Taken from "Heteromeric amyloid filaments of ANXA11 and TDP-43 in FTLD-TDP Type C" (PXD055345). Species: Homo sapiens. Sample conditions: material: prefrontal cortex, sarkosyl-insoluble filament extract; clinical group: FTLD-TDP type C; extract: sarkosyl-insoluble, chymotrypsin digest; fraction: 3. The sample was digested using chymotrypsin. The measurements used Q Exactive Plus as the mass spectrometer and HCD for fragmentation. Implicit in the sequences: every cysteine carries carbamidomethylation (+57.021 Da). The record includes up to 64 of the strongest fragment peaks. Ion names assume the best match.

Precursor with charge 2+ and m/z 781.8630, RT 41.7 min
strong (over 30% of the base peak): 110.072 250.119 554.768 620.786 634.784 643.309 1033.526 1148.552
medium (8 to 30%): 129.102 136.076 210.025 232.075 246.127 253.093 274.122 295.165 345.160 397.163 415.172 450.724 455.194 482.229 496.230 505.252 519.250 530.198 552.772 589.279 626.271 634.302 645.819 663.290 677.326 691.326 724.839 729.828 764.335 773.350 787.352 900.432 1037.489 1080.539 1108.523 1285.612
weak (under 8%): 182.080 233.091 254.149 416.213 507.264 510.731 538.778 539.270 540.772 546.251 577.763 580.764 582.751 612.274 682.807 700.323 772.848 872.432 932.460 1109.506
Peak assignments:
182.08 y1
295.17 y2
455.19 y3
663.29 y5
1033.53 y8
1148.55 y9
1285.61 y10
643.31 y10²⁺
724.84 y11²⁺
415.17 b3
530.20 b4
787.35 b6
900.43 b7
450.72 b7²⁺
1037.49 b8
519.25 b8²⁺
1108.52 b9
554.77 b9²⁺
634.78 b10²⁺
691.33 b11²⁺
634.30 y10-H2O²⁺
397.16 b3-H2O
510.73 b8-NH3²⁺
546.25 b9-NH3²⁺
626.27 b10-NH3²⁺
682.81 b11-NH3²⁺
250.12 a2
872.43 a7
1080.54 a9
772.85 parent-H2O²⁺
773.35 parent-NH3²⁺
232.08 int AC
246.13 int CL-CO
253.09 int HD
274.12 int CL
345.16 int ACL
110.07 imm. H
136.08 imm. Y
Top candidate: NYHDTRIHACLY, confident
Modified residues: only the fixed ones; Formula: C68H99N21O20S; Monoisotopic mass: 1561.7096 Da; Mass error: +1.2 ppm; Explained intensity: 73%; Cleavages seen: 10 of 11; Protein match: Septin-11 (SEPTIN11, Q9NVA2); Organism: Homo sapiens